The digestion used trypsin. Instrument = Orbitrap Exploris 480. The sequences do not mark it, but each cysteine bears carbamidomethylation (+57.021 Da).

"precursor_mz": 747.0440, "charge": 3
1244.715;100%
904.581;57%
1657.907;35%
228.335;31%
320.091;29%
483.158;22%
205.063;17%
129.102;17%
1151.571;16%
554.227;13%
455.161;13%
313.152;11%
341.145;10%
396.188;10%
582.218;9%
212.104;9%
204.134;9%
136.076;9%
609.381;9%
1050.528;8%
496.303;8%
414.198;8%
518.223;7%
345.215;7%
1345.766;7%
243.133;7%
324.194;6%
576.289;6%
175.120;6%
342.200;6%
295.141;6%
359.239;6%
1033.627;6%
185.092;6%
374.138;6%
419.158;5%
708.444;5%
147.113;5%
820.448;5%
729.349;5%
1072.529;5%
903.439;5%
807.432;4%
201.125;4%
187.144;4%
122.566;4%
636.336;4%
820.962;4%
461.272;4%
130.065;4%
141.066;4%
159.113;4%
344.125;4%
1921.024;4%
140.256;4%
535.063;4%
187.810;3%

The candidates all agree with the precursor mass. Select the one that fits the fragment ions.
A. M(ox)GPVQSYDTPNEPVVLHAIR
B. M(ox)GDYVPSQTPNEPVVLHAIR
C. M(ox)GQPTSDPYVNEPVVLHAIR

B (M(ox)GDYVPSQTPNEPVVLHAIR). Matched fragment ions of the b and y series: 10 for A, 14 for B and 8 for C.

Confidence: secure, 99%
Identified fragments:
imm(Y)	136.076
b2-CH4SO	141.066
y1	175.120
internal PS	185.092
b2	205.063
internal PN	212.104
internal PSQ-H2O	295.141
internal PSQ	313.152
b3	320.091
internal PNE	341.145
y3	359.239
internal PSQT	414.198
b4-CH4SO	419.158
a4	455.161
b4	483.158
y4	496.303
b5-CH4SO	518.223
a5	554.227
b5	582.218
y5	609.381
internal PNEPVV	636.336
y6	708.444
y15-H2O++	820.448
y8	904.581
y9	1033.627
y11	1244.715
y12	1345.766
y15	1657.907